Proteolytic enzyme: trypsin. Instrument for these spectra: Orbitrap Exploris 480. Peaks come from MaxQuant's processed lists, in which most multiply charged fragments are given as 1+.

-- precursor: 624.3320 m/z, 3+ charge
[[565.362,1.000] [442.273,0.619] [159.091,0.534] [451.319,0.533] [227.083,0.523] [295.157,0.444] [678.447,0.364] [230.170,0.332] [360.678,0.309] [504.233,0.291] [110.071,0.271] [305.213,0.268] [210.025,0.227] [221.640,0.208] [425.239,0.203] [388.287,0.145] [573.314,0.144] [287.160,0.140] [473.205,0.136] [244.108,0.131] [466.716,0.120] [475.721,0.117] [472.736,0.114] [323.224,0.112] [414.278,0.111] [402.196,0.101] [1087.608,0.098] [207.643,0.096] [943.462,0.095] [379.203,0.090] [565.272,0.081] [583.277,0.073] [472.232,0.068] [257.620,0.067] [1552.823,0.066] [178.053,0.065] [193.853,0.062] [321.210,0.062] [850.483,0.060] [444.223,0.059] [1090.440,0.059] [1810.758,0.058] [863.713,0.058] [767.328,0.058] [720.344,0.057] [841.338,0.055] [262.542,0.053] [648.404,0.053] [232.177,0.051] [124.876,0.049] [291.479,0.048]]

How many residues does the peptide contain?
10 amino acid residues.

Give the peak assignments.
565.362 -> y2; 442.273 -> b1; 159.091 -> Imm-W; 451.319 -> y1; 678.447 -> y3; 360.678 -> b3++; 504.233 -> b6++; 110.071 -> Imm-H; 305.213 -> intact tag; 221.640 -> b1++; 573.314 -> b2; 287.160 -> b2++; 244.108 -> int GW; 466.716 -> b5-H2O++; 475.721 -> b5++; 414.278 -> a1; 402.196 -> b4-H2O++; 943.462 -> b6-CH4SO; 720.344 -> b3

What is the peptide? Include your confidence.
- [TMTpro]-HMM[Oxidation]TEGWLNK[TMTpro]	fairly high

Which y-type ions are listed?
y1, y2 and y3.

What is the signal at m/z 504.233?
m/z 504.233 is labelled b6++, which refers to the first 6 residues (HMMTEG), charge 2+.

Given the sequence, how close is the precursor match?
+0.8 ppm, based on a calculated m/z of 624.3315.

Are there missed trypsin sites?
No missed sites.